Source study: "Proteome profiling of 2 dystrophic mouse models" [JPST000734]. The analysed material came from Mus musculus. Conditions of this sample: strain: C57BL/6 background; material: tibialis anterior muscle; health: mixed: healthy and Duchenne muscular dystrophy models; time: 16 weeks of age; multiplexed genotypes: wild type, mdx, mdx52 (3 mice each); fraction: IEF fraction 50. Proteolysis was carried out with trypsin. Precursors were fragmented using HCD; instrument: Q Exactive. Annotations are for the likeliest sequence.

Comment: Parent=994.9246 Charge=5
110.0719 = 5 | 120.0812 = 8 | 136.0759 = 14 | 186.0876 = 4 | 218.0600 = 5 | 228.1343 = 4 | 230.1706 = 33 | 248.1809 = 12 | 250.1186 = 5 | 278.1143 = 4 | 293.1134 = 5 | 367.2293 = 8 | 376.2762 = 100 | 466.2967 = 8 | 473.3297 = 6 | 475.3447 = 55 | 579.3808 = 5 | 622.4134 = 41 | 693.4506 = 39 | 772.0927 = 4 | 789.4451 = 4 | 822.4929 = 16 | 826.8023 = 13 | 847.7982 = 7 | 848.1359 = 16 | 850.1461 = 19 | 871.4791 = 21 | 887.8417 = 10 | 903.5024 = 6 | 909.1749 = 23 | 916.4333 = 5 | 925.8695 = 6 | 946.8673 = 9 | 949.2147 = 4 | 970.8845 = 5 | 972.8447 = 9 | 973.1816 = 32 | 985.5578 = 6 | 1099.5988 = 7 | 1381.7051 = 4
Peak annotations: 376.2762 y1, 475.3447 y2, 622.4134 y3, 693.4506 y4, 822.4929 y5, 985.5578 y6, 1099.5988 y7, 367.2293 b1, 466.2967 b2, 579.3808 b3, 186.0876 internal-GQ, 218.0600 internal-GC[Carbamidomethyl], 228.1343 internal-IN, 250.1186 internal-NY-CO, 278.1143 internal-NY, 293.1134 internal-YE, 110.0719 immonium H, 120.0812 immonium F, 136.0759 immonium Y, 230.1706 intact tag
Peptide call: [TMT6plex]-HVLATLGEK[TMT6plex]M[Dioxidation]K[TMT6plex]EEEVEALLAGQEDSNGC[Carbamidomethyl]INYEAFVK[TMT6plex] - unlikely
Measured neutral mass: 4969.587 Da